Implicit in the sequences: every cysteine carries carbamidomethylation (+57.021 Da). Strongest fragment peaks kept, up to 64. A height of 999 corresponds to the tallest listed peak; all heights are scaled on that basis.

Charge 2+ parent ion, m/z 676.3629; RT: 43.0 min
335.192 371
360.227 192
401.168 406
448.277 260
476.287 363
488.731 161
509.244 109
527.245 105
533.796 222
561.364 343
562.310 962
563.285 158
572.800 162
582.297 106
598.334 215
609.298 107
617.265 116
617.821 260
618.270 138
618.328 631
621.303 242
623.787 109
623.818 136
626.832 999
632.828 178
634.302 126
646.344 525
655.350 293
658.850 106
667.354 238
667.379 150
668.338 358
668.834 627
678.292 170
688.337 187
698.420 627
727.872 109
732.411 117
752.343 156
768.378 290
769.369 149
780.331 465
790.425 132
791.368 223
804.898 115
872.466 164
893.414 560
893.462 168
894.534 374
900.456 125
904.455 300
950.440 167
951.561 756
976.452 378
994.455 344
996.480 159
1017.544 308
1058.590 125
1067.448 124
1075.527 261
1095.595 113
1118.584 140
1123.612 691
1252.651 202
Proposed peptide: VEGDGPVHLITSK, 99%
Modified residues: none; Molecular formula: C59H98N16O20; Precursor mass error: -2.3 ppm; Explained intensity: 46%; Bond coverage: 10 of 12; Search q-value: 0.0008; Precursor neutral mass: 1350.711 Da; Specificity: one end was not made by the enzyme; Order not fixed by the main ion series: P6-V7, S12-K13
Marked peaks: y3 = 335.192, b4 = 401.168, y4 = 448.277, y9++ = 476.287, y10++ = 533.796, y5 = 561.364, y11++ = 562.310, y12-H2O++ = 617.821, y12++ = 626.832, p-H2O++ = 667.354, y6 = 698.420, b8 = 791.368, y8 = 894.534, b9 = 904.455, y9 = 951.561, b10 = 1017.544, b11 = 1118.584, y11 = 1123.612, y12 = 1252.651

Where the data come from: The sample material stems from Adineta vaga. Experimental condition: material: whole animal soluble protein extract. Digest: trypsin. Instrument for these spectra: timsTOF Pro.